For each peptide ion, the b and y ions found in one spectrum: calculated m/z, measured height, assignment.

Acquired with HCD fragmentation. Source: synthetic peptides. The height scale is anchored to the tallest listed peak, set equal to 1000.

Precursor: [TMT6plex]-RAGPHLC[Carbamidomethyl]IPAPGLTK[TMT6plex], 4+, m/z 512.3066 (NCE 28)
1) 239.165:40 [y2^2+]
2) 295.707:10 [y3^2+]
3) 341.190:60 [b7^3+]
4) 372.744:750 [y5^2+]
5) 374.724:20 [b5^2+]
6) 376.276:250 [y1]
7) 378.885:100 [b8^3+]
8) 411.236:40 [b9^3+]
9) 431.266:20 [b6^2+]
10) 434.915:50 [b10^3+]
11) 456.789:10 [y7^2+]
12) 467.266:10 [b11^3+]
13) 477.323:400 [y2]
14) 486.273:20 [b12^3+]
15) 511.282:210 [b7^2+]
16) 557.650:30 [b14^3+]
17) 567.824:600 [b8^2+]
18) 590.407:80 [y3]
19) 616.350:100 [b9^2+]
20) 647.429:190 [y4]
21) 651.869:1000 [b10^2+]
22) 728.906:260 [b12^2+]
23) 744.482:120 [y5]
24) 785.448:30 [b13^2+]
25) 815.519:10 [y6]

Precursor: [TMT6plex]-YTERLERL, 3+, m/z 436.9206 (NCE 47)
1) 132.102:120 [y1]
2) 288.203:290 [y2]
3) 390.216:280 [b4^2+]
4) 393.234:930 [b1]
5) 417.246:1000 [y3]
6) 494.281:480 [b2]
7) 511.279:140 [b6^2+]
8) 530.330:310 [y4]
9) 623.324:240 [b3]

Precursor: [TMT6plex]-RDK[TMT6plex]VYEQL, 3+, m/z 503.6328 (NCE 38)
1) 132.102:667 [y1]
2) 193.639:125 [b1^2+]
3) 251.153:458 [b2^2+]
4) 260.160:167 [y2]
5) 386.271:83 [b1]
6) 429.782:167 [b3^2+]
7) 479.316:292 [b4^2+]
8) 501.298:208 [b2]
9) 560.848:292 [b5^2+]
10) 625.369:1000 [b6^2+]
11) 689.398:292 [b7^2+]
12) 1008.593:42 [y6]

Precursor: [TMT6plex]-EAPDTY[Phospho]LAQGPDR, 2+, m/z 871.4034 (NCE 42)
1) 175.119:580 [y1]
2) 290.146:20 [y2]
3) 359.213:1000 [b1]
4) 387.199:130 [y3]
5) 430.250:540 [b2]
6) 444.220:270 [y4]
7) 527.303:20 [b3]
8) 572.279:80 [y5]
9) 642.330:290 [b4]
10) 643.316:140 [y6]
11) 743.377:120 [b5]
12) 756.400:60 [y7]
13) 986.407:120 [b6]
14) 999.430:40 [y8]
15) 1099.491:60 [b7]
16) 1100.477:210 [y9]
17) 1170.528:50 [b8]
18) 1215.504:50 [y10]
19) 1312.557:150 [y11]
20) 1383.594:60 [y12]

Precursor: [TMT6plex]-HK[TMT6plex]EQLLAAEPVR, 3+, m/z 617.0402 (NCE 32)
1) 175.119:667 [y1]
2) 371.240:500 [y3]
3) 427.268:167 [b3^2+]
4) 491.298:333 [b4^2+]
5) 547.840:500 [b5^2+]
6) 604.382:500 [b6^2+]
7) 639.900:333 [b7^2+]
8) 642.357:333 [y6]
9) 675.419:333 [b8^2+]
10) 739.940:1000 [b9^2+]
11) 741.946:167 [y11^2+]
12) 755.441:333 [y7]
13) 838.001:333 [b11^2+]

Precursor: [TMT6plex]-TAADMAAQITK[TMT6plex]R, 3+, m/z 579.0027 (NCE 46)
1) 175.119:760 [y1]
2) 266.692:20 [y2^2+]
3) 317.216:20 [y3^2+]
4) 331.218:230 [b1]
5) 373.758:20 [y4^2+]
6) 402.255:210 [b2]
7) 437.787:20 [y5^2+]
8) 473.292:180 [b3]
9) 508.824:20 [y7^2+]
10) 532.377:30 [y2]
11) 574.345:80 [y8^2+]
12) 588.319:1000 [b4]
13) 631.858:20 [y9^2+]
14) 633.424:40 [y3]
15) 667.377:10 [y10^2+]
16) 702.895:20 [y11^2+]
17) 719.360:260 [b5]
18) 746.509:30 [y4]
19) 790.397:180 [b6]
20) 861.434:80 [b7]
21) 874.567:20 [y5]
22) 945.604:40 [y6]
23) 1016.641:50 [y7]
24) 1147.682:30 [y8]
25) 1262.709:20 [y9]
26) 1333.746:10 [y10]

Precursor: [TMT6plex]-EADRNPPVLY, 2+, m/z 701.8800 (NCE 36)
1) 182.081:50 [y1]
2) 295.165:60 [y2]
3) 359.213:90 [b1]
4) 408.214:150 [b5^2+]
5) 430.250:40 [b2]
6) 456.740:120 [b6^2+]
7) 491.286:60 [y4]
8) 505.267:200 [b7^2+]
9) 545.277:220 [b3]
10) 554.801:240 [b8^2+]
11) 588.339:310 [y5]
12) 611.343:110 [b9^2+]
13) 701.378:60 [b4]
14) 702.382:1000 [y6]
15) 815.421:80 [b5]
16) 858.483:110 [y7]
17) 973.510:10 [y8]
18) 1044.547:60 [y9]
19) 1108.595:30 [b8]

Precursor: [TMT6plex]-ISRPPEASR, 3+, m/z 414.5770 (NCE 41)
1) 175.119:1000 [y1]
2) 262.151:100 [y2]
3) 280.145:170 [y5^2+]
4) 293.697:150 [b3^2+]
5) 328.672:230 [y6^2+]
6) 333.188:510 [y3]
7) 342.224:160 [b4^2+]
8) 343.254:420 [b1]
9) 430.286:310 [b2]
10) 450.238:100 [y8^2+]
11) 455.271:240 [b6^2+]
12) 462.231:250 [y4]
13) 559.283:800 [y5]
14) 656.336:730 [y6]

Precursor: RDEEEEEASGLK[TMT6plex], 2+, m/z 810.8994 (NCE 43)
1) 272.135:650 [b2]
2) 376.276:1000 [y1]
3) 401.178:380 [b3]
4) 530.221:430 [b4]
5) 546.381:350 [y3]
6) 633.413:360 [y4]
7) 659.263:380 [b5]
8) 704.450:330 [y5]
9) 788.306:370 [b6]
10) 833.493:210 [y6]
11) 917.348:460 [b7]
12) 1132.439:150 [b10]
13) 1245.523:140 [b11]
14) 1464.690:270 [y11]

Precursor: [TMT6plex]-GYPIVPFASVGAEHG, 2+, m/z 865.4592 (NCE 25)
1) 213.098:700 [y2]
2) 342.141:180 [y3]
3) 413.178:80 [y4]
4) 450.255:450 [b2]
5) 470.199:320 [y5]
6) 569.268:70 [y6]
7) 656.300:120 [y7]
8) 660.392:200 [b4]
9) 727.337:70 [y8]
10) 759.460:1000 [b5]
11) 827.943:790 [b14^2+]
12) 971.458:490 [y10]
13) 1003.581:90 [b7]
14) 1070.526:70 [y11]
15) 1074.619:180 [b8]
16) 1161.651:90 [b9]
17) 1260.719:180 [b10]
18) 1280.663:240 [y13]
19) 1317.740:50 [b11]
20) 1388.778:130 [b12]
21) 1517.820:300 [b13]

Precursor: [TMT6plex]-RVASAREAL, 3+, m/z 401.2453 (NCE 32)
1) 132.102:743 [y1]
2) 193.639:600 [b1^2+]
3) 203.139:257 [y2]
4) 278.692:86 [b3^2+]
5) 322.208:143 [b4^2+]
6) 357.727:343 [b5^2+]
7) 435.777:86 [b6^2+]
8) 488.283:171 [y4]
9) 500.298:57 [b7^2+]
10) 559.320:486 [y5]
11) 646.352:1000 [y6]
12) 717.389:428 [y7]
13) 816.457:229 [y8]

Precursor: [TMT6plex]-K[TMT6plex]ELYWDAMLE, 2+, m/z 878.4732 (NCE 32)
1) 148.060:30 [y1]
2) 261.145:100 [y2]
3) 392.185:10 [y3]
4) 587.428:20 [b1]
5) 589.852:80 [b5^2+]
6) 647.366:1000 [b6^2+]
7) 682.884:1000 [b7^2+]
8) 716.471:20 [b2]
9) 748.405:400 [b8^2+]
10) 804.947:90 [b9^2+]
11) 829.555:20 [b3]
12) 992.618:30 [b4]
13) 1293.724:40 [b6]
14) 1364.761:30 [b7]
15) 1495.802:10 [b8]